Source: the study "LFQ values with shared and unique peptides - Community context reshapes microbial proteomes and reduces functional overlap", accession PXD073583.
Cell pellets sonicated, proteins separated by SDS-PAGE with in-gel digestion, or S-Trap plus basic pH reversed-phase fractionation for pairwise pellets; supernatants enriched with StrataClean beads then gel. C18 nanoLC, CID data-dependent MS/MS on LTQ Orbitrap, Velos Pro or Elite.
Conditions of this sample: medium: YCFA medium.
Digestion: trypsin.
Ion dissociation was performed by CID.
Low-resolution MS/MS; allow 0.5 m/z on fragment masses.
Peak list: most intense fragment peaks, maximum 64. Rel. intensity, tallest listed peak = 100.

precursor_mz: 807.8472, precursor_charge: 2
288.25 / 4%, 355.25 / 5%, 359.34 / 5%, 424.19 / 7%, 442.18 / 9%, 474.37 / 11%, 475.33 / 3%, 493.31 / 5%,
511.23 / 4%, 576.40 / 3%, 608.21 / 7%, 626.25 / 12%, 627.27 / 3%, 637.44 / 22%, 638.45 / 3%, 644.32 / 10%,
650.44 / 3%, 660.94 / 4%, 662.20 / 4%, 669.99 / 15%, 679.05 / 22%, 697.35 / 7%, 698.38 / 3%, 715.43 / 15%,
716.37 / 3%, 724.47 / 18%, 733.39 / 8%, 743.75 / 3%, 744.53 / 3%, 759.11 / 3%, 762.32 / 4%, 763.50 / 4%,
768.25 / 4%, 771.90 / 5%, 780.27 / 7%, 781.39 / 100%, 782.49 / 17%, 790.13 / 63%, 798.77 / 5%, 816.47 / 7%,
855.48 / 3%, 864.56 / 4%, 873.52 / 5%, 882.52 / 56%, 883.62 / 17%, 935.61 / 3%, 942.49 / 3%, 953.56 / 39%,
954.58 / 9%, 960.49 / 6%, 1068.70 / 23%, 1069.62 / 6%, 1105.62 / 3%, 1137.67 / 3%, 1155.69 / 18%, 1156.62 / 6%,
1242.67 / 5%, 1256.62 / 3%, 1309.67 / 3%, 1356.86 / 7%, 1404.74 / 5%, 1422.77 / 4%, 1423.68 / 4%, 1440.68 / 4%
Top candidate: EEGGSSDATGSYDAIR
Assignment confidence: 99%
Other candidates: none close
Molecular formula: C64H99N19O30
Theoretical neutral mass: 1613.6805 Da
Protein match: Raffinose/stachyose/melibiose transport system substrate-binding protein (SAMN02745229_01877, A0A1M5Z072)
Organism: Butyrivibrio fibrisolvens
Precursor neutral mass: 1613.680 Da
Order not fixed by the main ion series: A14-I15
Interpreted peaks: 359.34 = y3, 474.37 = y4, 637.44 = y5, 724.47 = y6, 781.39 = y7, 882.52 = y8, 953.56 = y9, 1068.70 = y10, 1155.69 = y11, 1242.67 = y12, 650.44 = y13++, 679.05 = y14++, 662.20 = b7, 733.39 = b8, 1256.62 = b13, 1440.68 = b15, 763.50 = y7-H2O, 864.56 = y8-H2O, 935.61 = y9-H2O, 1137.67 = y11-H2O, 669.99 = y14-H2O++, 355.25 = b4-H2O, 442.18 = b5-H2O, 644.32 = b7-H2O, 715.43 = b8-H2O, 816.47 = b9-H2O, 873.52 = b10-H2O, 960.49 = b11-H2O, 1309.67 = b14-H2O, 1422.77 = b15-H2O, 475.33 = y4 13C, 638.45 = y5 13C, 716.37 = b8-H2O 13C, 782.49 = y7 13C, 883.62 = y8 13C, 954.58 = y9 13C, 1069.62 = y10 13C, 1156.62 = y11 13C